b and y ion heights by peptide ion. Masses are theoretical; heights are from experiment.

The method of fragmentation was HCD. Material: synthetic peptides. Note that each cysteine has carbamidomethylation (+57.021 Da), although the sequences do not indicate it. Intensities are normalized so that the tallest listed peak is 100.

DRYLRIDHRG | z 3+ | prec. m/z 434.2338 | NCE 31
185.103|2 = y3++
232.140|2 = y2
272.135|3 = b2
299.159|1 = y5++
352.696|12 = b5++
369.199|85 = y3
377.209|3 = y6++
409.238|27 = b6++
433.751|14 = y7++
435.199|6 = b3
466.751|100 = b7++
484.226|7 = y4
515.283|22 = y8++
535.281|10 = b8++
548.283|7 = b4
597.310|7 = y5

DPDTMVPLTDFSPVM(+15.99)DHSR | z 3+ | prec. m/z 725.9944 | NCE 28
175.119|2 = y1
213.087|9 = b2
262.151|3 = y2
328.114|13 = b3
399.210|6 = y3
429.162|10 = b4
429.200|14 = y7++
472.716|8 = y8++
546.251|4 = y9++
560.202|19 = b5
603.764|1 = y10++
654.288|8 = y11++
659.271|38 = b6
710.830|3 = y12++
759.356|100 = y13++
808.891|24 = y14++
857.393|32 = y7
869.407|2 = b8
874.411|6 = y15++
924.935|4 = y16++
944.425|15 = y8
970.455|2 = b9
982.448|3 = y17++
1085.482|4 = b10
1091.494|6 = y9
1206.521|4 = y10
1307.568|4 = y11
1517.705|3 = y13

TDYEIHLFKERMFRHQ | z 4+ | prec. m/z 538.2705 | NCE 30
147.076|10 = y1
217.082|22 = b2
284.135|2 = y2
437.727|3 = y6++
464.584|1 = y10+++
502.248|2 = y7++
510.270|19 = y11+++
547.965|20 = y12+++
566.296|5 = y8++
590.979|15 = y13+++
639.830|17 = y9++
645.333|100 = y14+++
683.676|61 = y15+++
696.372|27 = y10++
718.345|1 = y5
764.901|29 = y11++
821.443|12 = y12++
885.965|6 = y13++

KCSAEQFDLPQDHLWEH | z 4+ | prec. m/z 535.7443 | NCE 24
156.077|14 = y1
285.119|2 = y2
288.626|7 = b5++
289.133|3 = b2
352.655|10 = b6++
354.498|6 = y8+++
376.165|3 = b3
392.193|2 = y9+++
426.189|4 = b7++
447.202|17 = b4
471.199|3 = y3
479.558|9 = y11+++
482.717|2 = y7++
483.703|4 = b8++
522.244|6 = y12+++
531.244|100 = y8++
540.245|1 = b9++
576.245|25 = b5
584.283|2 = y4
587.786|32 = y9++
645.299|55 = y10++
704.303|25 = b6
718.833|47 = y11++
721.342|2 = y5
782.863|3 = y12++
836.369|2 = y6
966.399|4 = b8
1061.480|4 = y8

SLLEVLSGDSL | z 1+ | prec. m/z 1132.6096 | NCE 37
201.123|100 = b2
219.134|9 = y2
314.207|81 = b3
443.250|71 = b4
478.214|5 = y5
542.318|12 = b5
591.298|5 = y6

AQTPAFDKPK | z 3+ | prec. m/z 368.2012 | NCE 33
147.113|15 = y1
200.103|42 = b2
244.166|100 = y2
301.151|11 = b3
317.682|5 = y5++
353.200|3 = y6++
372.261|38 = y3
401.727|68 = y7++
452.250|4 = y8++
487.287|35 = y4
634.356|57 = y5
705.393|61 = y6
802.446|15 = y7

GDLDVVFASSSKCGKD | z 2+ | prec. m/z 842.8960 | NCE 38
134.045|3 = y1
173.056|22 = b2
262.140|11 = y2
286.140|42 = b3
319.161|7 = y3
401.167|100 = b4
434.695|3 = y8++
479.192|49 = y4
500.235|51 = b5
599.304|8 = b6
607.287|30 = y5
694.319|21 = y6
781.351|18 = y7
868.383|36 = y8
939.420|37 = y9
1086.488|43 = y10
1185.557|23 = y11
1284.625|3 = y12
1399.652|4 = y13

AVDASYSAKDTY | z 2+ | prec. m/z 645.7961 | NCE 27
171.113|74 = b2
182.081|55 = y1
283.129|14 = y2
286.140|96 = b3
357.177|24 = b4
398.156|2 = y3
444.209|13 = b5
526.251|41 = y4
555.259|5 = b11++
597.288|34 = y5
607.272|2 = b6
684.320|71 = y6
694.304|3 = b7
847.383|61 = y7
934.415|72 = y8
1005.452|35 = y9
1008.463|18 = b10
1109.511|22 = b11
1120.479|100 = y10

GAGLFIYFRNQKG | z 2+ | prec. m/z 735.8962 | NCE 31
129.066|4 = b2
186.087|30 = b3
204.134|13 = y2
299.171|34 = b4
332.193|2 = y3
375.206|3 = y6++
446.236|38 = y4
456.738|5 = y7++
513.280|10 = y8++
559.324|9 = b6
586.814|27 = y9++
602.337|16 = y5
643.356|7 = y10++
671.867|12 = y11++
698.380|2 = b12++
707.385|5 = y12++
722.387|2 = b7
749.405|39 = y6
912.469|100 = y7
1025.553|72 = y8
1139.600|6 = b10
1172.621|66 = y9
1267.658|9 = b11
1285.705|3 = y10
1342.727|4 = y11

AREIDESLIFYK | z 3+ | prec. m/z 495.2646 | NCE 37
147.113|58 = y1
228.146|10 = b2
293.153|4 = b5++
310.176|78 = y2
357.188|25 = b3
401.190|1 = b7++
457.245|66 = y3
470.272|20 = b4
507.761|13 = y8++
570.329|45 = y4
585.299|100 = b5
683.413|12 = y5
714.342|39 = b6
770.445|10 = y6
801.374|35 = b7
914.458|11 = b8
1014.514|5 = y8
1027.542|2 = b9

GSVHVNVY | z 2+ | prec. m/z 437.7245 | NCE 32
145.061|2 = b2
182.081|100 = y1
281.150|4 = y2
381.188|24 = b4
480.257|27 = b5
594.299|58 = b6
693.368|15 = b7

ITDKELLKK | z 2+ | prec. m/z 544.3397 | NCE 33
147.113|42 = y1
215.139|24 = b2
275.208|24 = y2
330.166|9 = b3
379.760|6 = y6++
388.292|10 = y3
437.274|21 = y7++
458.261|8 = b4
501.376|12 = y4
587.304|17 = b5
630.419|19 = y5
700.388|25 = b6
758.513|24 = y6
813.472|16 = b7
873.540|100 = y7
941.567|3 = b8

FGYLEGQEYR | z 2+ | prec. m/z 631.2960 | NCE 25
175.119|5 = y1
205.097|15 = b2
338.182|12 = y2
368.160|67 = b3
447.719|6 = y7++
467.225|9 = y3
481.245|10 = b4
529.251|17 = y8++
557.762|2 = y9++
595.283|8 = y4
610.287|9 = b5
652.305|86 = y5
781.348|100 = y6
894.432|58 = y7
924.410|1 = b8
1057.495|12 = y8
1114.516|16 = y9

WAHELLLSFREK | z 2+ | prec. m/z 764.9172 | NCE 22
147.113|3 = y1
395.183|11 = b3
432.257|7 = y3
524.225|13 = b4
579.325|8 = y4
627.343|9 = b10++
636.359|100 = y10++
637.309|18 = b5
666.357|23 = y5
671.878|15 = y11++
691.864|12 = b11++
750.393|24 = b6
779.441|25 = y6
863.477|14 = b7
892.525|20 = y7
950.509|4 = b8
1005.609|15 = y8
1134.652|14 = y9
1271.711|3 = y10
1382.722|5 = b11